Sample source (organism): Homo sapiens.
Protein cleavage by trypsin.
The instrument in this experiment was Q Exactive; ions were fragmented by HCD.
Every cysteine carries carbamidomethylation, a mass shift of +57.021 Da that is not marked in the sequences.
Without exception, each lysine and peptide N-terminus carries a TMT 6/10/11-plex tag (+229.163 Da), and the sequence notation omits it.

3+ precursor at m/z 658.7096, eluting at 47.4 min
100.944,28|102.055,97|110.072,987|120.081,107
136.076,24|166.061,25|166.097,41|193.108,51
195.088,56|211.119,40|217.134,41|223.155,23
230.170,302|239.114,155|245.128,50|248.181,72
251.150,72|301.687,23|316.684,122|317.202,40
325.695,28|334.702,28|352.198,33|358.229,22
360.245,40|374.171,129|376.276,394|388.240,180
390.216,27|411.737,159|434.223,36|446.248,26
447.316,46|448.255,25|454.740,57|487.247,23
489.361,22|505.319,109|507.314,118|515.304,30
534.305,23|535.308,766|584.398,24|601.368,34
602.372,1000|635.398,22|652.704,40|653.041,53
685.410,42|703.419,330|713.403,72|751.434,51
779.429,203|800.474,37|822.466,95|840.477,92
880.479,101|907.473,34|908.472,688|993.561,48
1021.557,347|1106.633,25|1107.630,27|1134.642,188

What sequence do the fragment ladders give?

From precursor m/z 658.7096 and charge 3+, the neutral mass comes to 1973.107 Da.

The y ions, taken from the C-terminus, build up from water plus a proton (19.018):
y1 376.276: +357.258 = K(+229.16)
y2 505.319: +129.043 = E
y3 602.372: +97.053 = P
y4 703.419: +101.047 = T
y5 840.477: +137.058 = H
Intact peptide (MH+) less the final y ion: 1133.64 = a stretch of undetermined residues

b ladder (N-terminus first), start = proton (1.007):
b1 317.202: +316.195 = S with the terminal +229.16
b2 388.240: +71.038 = A
b3 535.308: +147.068 = F
b5 779.429: +244.121 = a gap that could be F + P, or L/I + M
b6 908.472: +129.043 = E
b7 1021.557: +113.085 = L/I
b8 1134.642: +113.085 = L/I

Together the steps give SAF<gap 244.121>ELLHTPEK, with each open stretch written as its mass. Any L could be I.

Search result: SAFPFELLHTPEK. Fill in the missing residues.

244.121 = PF (calculated 244.121)
The peptide's calculated mass is 1973.103 Da.

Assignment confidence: 0.99
Peak assignments: 102.055 [Imm-E], 110.072 [Imm-H], 120.081 [Imm-F], 211.119 [internal HT-CO], 217.134 [internal FP-CO], 223.155 [internal LH-CO], 230.170 [cleaved tag], 239.114 [internal HT], 245.128 [internal FP], 251.150 [internal LH], 301.687 [y3^2+], 317.202 [b1], 352.198 [internal LHT], 360.245 [a2], 374.171 [internal PFE], 376.276 [y1], 388.240 [b2], 411.737 [y5-H2O^2+], 505.319 [y2], 507.314 [a3], 535.308 [b3], 602.372 [y3], 652.704 [precursor-H2O^3+], 653.041 [precursor-H2O^3+ isotope], 685.410 [y4-H2O], 703.419 [y4], 751.434 [a5], 779.429 [b5], 822.466 [y5-H2O], 840.477 [y5], 880.479 [a6], 908.472 [b6], 993.561 [a7], 1021.557 [b7], 1134.642 [b8]